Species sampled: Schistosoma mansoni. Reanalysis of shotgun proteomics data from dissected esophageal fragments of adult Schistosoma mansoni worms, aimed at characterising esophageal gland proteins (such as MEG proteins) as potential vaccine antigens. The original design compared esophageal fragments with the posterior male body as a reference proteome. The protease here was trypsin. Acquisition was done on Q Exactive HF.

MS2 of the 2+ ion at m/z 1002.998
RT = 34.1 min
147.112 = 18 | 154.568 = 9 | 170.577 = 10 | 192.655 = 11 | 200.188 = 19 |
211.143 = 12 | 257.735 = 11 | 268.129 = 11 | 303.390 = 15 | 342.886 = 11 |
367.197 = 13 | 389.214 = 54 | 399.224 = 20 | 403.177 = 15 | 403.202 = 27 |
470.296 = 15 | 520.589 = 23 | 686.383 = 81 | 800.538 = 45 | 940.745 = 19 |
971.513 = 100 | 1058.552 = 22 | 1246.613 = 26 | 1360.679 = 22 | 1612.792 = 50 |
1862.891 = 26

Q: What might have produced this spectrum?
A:
1) IPTSVM[Oxidation]NTSSPTSPTVNQK	almost certain

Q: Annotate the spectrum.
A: 147.112 -> y(1); 211.143 -> b(2); 389.214 -> y(3); 399.224 -> b(4); 686.383 -> y(6); 971.513 -> y(9); 1058.552 -> y(10); 1246.613 -> y(12); 1360.679 -> y(13)

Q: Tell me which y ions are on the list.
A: y1, y3, y6, y9, y10, y12 and y13.